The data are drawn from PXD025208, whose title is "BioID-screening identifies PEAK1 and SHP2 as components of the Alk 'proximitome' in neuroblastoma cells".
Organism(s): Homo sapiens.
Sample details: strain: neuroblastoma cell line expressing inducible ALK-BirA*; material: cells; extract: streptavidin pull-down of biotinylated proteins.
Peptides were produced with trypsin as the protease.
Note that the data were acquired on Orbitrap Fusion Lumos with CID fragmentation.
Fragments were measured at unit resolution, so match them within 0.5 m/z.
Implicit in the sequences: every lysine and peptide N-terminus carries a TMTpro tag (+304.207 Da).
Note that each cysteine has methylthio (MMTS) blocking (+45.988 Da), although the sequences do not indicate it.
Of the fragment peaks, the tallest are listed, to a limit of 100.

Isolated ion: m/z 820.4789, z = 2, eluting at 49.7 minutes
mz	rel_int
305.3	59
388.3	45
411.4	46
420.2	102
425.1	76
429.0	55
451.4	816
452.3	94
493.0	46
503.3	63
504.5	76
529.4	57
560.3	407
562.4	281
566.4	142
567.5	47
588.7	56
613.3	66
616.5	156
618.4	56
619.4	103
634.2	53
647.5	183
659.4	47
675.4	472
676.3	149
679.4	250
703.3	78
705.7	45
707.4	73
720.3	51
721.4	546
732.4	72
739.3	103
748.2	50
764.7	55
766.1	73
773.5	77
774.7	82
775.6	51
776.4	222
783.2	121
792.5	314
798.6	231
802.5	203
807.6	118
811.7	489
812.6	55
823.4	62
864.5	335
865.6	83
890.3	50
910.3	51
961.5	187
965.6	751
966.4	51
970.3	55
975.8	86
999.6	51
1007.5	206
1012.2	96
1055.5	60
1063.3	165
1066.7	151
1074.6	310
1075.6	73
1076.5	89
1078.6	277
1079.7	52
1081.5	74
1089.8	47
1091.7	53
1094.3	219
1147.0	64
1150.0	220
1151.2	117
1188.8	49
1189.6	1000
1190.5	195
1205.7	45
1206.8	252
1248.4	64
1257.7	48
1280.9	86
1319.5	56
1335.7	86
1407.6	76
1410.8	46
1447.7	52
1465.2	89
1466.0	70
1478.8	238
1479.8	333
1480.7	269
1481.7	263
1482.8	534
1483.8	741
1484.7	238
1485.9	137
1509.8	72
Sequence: EQITGQIDK
Match confidence: 0.99
Theoretical neutral mass: 1638.9438 Da
Share of listed intensity explained: 42%
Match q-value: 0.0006
Protein match: E3 ubiquitin-protein ligase RBBP6 (RBBP6, Q7Z6E9)
Protein's organism: Homo sapiens
Neutral mass: 1638.943 Da
Order taken from the database: none
Labelled peaks: 1189.6 b8+, 451.4 y1+, 965.6 y6+, 811.7 prec-H2O++, 675.4 b3+, 864.5 y5+, 1074.6 b7+, 562.4 b2+, 1078.6 y7+, 1206.8 y8+, 679.4 y3+, 776.4 b4+, 1190.5 b8+ isotope, 961.5 b6+, 647.5 a3+, 676.3 b3+ isotope, 566.4 y2+, 807.6 y4+, 452.3 y1+ isotope, 865.6 y5+ isotope, 1075.6 b7+ isotope, 1079.7 y7+ isotope, 966.4 y6+ isotope, 567.5 y2+ isotope